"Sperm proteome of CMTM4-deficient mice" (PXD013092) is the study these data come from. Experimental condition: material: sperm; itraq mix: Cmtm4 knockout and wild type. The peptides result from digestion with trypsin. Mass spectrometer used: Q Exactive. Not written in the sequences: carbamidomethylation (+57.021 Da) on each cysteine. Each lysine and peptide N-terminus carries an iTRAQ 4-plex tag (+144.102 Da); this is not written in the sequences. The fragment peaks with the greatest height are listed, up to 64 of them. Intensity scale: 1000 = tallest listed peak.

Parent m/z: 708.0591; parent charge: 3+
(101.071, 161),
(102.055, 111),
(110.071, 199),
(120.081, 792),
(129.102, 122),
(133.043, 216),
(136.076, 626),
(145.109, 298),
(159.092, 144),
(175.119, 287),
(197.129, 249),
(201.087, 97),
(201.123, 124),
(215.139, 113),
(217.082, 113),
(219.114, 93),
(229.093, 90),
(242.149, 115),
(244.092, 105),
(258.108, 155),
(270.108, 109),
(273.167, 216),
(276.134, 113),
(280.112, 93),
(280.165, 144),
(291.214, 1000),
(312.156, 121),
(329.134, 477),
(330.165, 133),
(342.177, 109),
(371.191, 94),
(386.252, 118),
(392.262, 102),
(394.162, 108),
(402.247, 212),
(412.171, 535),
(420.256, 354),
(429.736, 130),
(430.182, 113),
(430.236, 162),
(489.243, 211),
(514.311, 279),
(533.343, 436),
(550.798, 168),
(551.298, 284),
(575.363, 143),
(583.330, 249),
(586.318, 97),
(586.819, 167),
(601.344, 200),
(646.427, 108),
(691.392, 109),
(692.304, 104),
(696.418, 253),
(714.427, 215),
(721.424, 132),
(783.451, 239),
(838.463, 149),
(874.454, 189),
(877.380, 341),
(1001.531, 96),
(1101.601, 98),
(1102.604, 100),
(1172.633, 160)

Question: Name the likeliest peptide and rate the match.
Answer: {"QIQSLCFQVNNLLEK": 0.99}

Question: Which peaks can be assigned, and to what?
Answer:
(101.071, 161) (imm Q),
(102.055, 111) (imm E),
(110.071, 199) (?),
(120.081, 792) (imm F),
(129.102, 122) (?),
(133.043, 216) (imm C(cam)),
(136.076, 626) (?),
(145.109, 298) (whole tag),
(159.092, 144) (?),
(175.119, 287) (?),
(197.129, 249) (?),
(201.087, 97) (?),
(201.123, 124) (?),
(215.139, 113) (?),
(217.082, 113) (?),
(219.114, 93) (?),
(229.093, 90) (?),
(242.149, 115) (?),
(244.092, 105) (?),
(258.108, 155) (?),
(270.108, 109) (?),
(273.167, 216) (b1+),
(276.134, 113) (?),
(280.112, 93) (?),
(280.165, 144) (?),
(291.214, 1000) (y1+),
(312.156, 121) (?),
(329.134, 477) (?),
(330.165, 133) (?),
(342.177, 109) (QVN internal),
(371.191, 94) (?),
(386.252, 118) (b2+),
(392.262, 102) (?),
(394.162, 108) (?),
(402.247, 212) (y2-H2O+),
(412.171, 535) (?),
(420.256, 354) (y2+),
(429.736, 130) (?),
(430.182, 113) (?),
(430.236, 162) (?),
(489.243, 211) (FQVN internal),
(514.311, 279) (b3+),
(533.343, 436) (y3+),
(550.798, 168) (?),
(551.298, 284) (?),
(575.363, 143) (?),
(583.330, 249) (b4-H2O+),
(586.318, 97) (?),
(586.819, 167) (?),
(601.344, 200) (b4+),
(646.427, 108) (y4+),
(691.392, 109) (?),
(692.304, 104) (?),
(696.418, 253) (b5-H2O+),
(714.427, 215) (b5+),
(721.424, 132) (?),
(783.451, 239) (?),
(838.463, 149) (?),
(874.454, 189) (b6+),
(877.380, 341) (?),
(1001.531, 96) (?),
(1101.601, 98) (?),
(1102.604, 100) (?),
(1172.633, 160) (?)